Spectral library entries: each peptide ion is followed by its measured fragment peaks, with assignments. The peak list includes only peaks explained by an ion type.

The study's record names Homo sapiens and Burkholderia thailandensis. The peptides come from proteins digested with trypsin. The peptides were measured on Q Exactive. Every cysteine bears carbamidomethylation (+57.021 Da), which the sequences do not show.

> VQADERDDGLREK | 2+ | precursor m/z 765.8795
129.103  0.070 y1-H2O, 211.107  0.029 b2-NH3, 228.134  0.148 b2, 414.198  0.030 b4, 494.762  0.149 y8^2+, 516.207  0.053 DERD internal
550.281  0.073 y9-H2O^2+, 559.283  0.894 y9^2+, 585.334  0.033 y5-NH3, 602.362  0.521 y5, 616.797  0.039 y10^2+, 628.306  0.233 b11^2+
652.310  0.030 y11^2+, 692.829  0.237 b12^2+, 699.347  0.033 b6, 717.391  0.243 y6, 756.874  0.734 parent-H2O^2+, 757.371  1.000 parent-NH3^2+
814.372  0.256 b7, 832.411  0.059 y7, 929.394  0.444 b8, 1286.587  0.048 y11-NH3
Conf.: 99%